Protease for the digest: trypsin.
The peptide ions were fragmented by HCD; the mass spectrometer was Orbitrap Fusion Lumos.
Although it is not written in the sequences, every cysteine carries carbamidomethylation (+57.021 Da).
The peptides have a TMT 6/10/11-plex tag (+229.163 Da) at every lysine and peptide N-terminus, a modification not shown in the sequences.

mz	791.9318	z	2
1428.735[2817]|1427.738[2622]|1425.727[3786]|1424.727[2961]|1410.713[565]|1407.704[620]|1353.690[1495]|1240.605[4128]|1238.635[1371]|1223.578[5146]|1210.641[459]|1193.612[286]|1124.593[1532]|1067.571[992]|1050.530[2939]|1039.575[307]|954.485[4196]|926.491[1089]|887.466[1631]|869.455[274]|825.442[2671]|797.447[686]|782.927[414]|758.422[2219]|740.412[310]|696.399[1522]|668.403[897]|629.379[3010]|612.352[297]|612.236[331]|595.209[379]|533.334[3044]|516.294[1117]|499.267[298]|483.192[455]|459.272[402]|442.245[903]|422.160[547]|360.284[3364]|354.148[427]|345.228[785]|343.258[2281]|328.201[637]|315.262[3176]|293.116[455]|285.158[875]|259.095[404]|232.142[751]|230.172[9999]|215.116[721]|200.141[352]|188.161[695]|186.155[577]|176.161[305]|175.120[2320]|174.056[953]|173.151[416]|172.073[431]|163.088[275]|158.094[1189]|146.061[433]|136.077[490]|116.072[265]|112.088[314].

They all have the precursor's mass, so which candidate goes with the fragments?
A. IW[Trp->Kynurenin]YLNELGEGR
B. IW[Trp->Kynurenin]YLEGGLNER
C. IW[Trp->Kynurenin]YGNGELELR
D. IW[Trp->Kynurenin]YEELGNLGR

Answer: D
Matched b and y ions per candidate: 8 for A, 7 for B, 7 for C and 18 for D.

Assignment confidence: fairly confident, 90%
Fragment annotation: Imm-R-NH3 112.088, Imm-Y 136.077, y1-NH3+ 158.094, internal-GN 172.073, y1+ 175.120, y2-NH3+ 215.116, intact tag 230.172, y2+ 232.142, internal-EE 259.095, internal-LGN 285.158, internal-YE 293.116, a1+ 315.262, y3-NH3+ 328.201, b1+ 343.258, y3+ 345.228, internal-W[Trp->Kynurenin]Y 354.148, internal-YEE 422.160, y4-NH3+ 442.245, y4+ 459.272, internal-W[Trp->Kynurenin]YE 483.192, y5-NH3+ 499.267, y5+ 516.294, b2+ 533.334, internal-W[Trp->Kynurenin]YEE 612.236, y6-NH3+ 612.352, y6+ 629.379, a3+ 668.403, b3+ 696.399, y7-H2O+ 740.412, y7+ 758.422, p-H2O++ 782.927, a4+ 797.447, b4+ 825.442, y8-H2O+ 869.455, y8+ 887.466, a5+ 926.491, b5+ 954.485, a6+ 1039.575, y9+ 1050.530, b6+ 1067.571, b7+ 1124.593, a8+ 1210.641, y10-NH3+ 1223.578, b8+ 1238.635, y10+ 1240.605